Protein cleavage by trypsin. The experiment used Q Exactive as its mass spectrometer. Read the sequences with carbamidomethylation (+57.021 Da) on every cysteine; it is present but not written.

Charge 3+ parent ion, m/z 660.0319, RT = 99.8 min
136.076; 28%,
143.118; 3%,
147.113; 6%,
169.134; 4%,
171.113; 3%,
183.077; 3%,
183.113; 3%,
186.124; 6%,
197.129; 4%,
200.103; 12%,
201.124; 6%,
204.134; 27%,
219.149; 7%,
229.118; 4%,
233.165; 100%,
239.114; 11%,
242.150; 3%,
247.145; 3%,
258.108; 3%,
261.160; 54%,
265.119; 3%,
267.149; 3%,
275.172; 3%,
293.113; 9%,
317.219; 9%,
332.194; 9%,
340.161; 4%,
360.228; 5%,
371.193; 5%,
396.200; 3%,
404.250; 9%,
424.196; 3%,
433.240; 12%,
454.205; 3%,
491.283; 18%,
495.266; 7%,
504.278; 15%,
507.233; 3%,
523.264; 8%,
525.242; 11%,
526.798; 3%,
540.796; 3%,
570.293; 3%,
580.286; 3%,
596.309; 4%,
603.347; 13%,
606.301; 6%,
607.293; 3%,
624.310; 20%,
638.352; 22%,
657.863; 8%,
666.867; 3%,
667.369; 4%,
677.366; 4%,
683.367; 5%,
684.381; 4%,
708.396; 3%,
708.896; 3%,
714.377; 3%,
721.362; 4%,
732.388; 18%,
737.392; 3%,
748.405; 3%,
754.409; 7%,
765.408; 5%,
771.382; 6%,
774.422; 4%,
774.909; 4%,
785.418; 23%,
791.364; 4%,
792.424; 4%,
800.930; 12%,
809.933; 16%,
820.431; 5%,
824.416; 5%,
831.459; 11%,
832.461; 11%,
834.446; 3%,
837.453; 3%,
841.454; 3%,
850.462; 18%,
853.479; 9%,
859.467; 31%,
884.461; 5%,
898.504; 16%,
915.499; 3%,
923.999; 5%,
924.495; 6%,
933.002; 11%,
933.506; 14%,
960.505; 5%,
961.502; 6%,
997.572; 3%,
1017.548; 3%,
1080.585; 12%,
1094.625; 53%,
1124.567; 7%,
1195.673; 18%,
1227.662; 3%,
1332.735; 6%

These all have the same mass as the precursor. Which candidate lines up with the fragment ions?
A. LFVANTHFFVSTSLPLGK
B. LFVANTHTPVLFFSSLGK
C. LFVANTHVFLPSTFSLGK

Selected: B, LFVANTHTPVLFFSSLGK.

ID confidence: secure, 99%
What each peak is:
ion	m/z
int VA-CO	143.118
y1	147.113
int PV-CO	169.134
int VA	171.113
int SL-H2O	183.113
y2-H2O	186.124
int PV	197.129
int SL	201.124
y2	204.134
int FV-CO	219.149
a2	233.165
int TH	239.114
int FV	247.145
b2	261.160
y3	317.219
int THT	340.161
b3	360.228
y4	404.250
int ANTH	424.196
int NTHT	454.205
y5	491.283
b10++	540.796
y6	638.352
y12-H2O++	657.863
y12++	666.867
y12++ iso1	667.369
b7-H2O	765.408
y14++	774.422
y7	785.418
y15-H2O++	800.930
y15++	809.933
y16-H2O++	850.462
y16++	859.467
b8	884.461
y8	898.504
y17-H2O++	923.999
y17-NH3++	924.495
y17++	933.002
y17++ iso1	933.506
y9	997.572
b10	1080.585
y10	1094.625
y11	1195.673
y12	1332.735